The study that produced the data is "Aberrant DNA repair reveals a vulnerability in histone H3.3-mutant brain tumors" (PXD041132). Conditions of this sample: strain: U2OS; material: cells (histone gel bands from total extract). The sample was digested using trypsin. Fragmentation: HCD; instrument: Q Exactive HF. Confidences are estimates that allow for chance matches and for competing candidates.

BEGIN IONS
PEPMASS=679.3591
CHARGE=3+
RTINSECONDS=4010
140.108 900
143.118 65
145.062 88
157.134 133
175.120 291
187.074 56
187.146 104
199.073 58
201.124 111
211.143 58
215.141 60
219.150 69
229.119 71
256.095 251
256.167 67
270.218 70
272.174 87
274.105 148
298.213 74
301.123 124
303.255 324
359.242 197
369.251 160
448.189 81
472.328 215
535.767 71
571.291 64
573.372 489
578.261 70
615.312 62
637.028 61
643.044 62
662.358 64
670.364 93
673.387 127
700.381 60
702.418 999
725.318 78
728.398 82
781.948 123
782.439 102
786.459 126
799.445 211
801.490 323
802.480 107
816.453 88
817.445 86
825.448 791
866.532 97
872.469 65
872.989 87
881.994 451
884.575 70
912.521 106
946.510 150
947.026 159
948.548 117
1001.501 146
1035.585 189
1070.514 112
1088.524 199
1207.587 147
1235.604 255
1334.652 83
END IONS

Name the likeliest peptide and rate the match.
GSELSERIESFVETLK(prop)R, probable

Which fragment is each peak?
- 175.120: y(1)
- 359.242: y(2)
- 472.328: y(3)
- 573.372: y(4)
- 702.418: y(5)
- 801.490: y(6)
- 948.548: y(7)
- 1035.585: y(8)
- 825.448: y(13)++
- 881.994: y(14)++
- 946.510: y(15)++
- 145.062: b(2)
- 274.105: b(3)
- 1001.501: b(9)
- 1088.524: b(10)
- 1235.604: b(11)
- 1334.652: b(12)
- 816.453: y(13)-H2O++
- 872.989: y(14)-H2O++
- 256.095: b(3)-H2O
- 1070.514: b(10)-H2O
- 535.767: b(10)-H2O++
- 187.146: internal-TL-CO
- 201.124: internal-LS
- 215.141: internal-TL
- 229.119: internal-VE
- 270.218: internal-LK(prop)-CO
- 298.213: internal-LK(prop)

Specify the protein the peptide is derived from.
Translation initiation factor eIF2B subunit beta (EIF2B2, P49770), residues 8 to 24.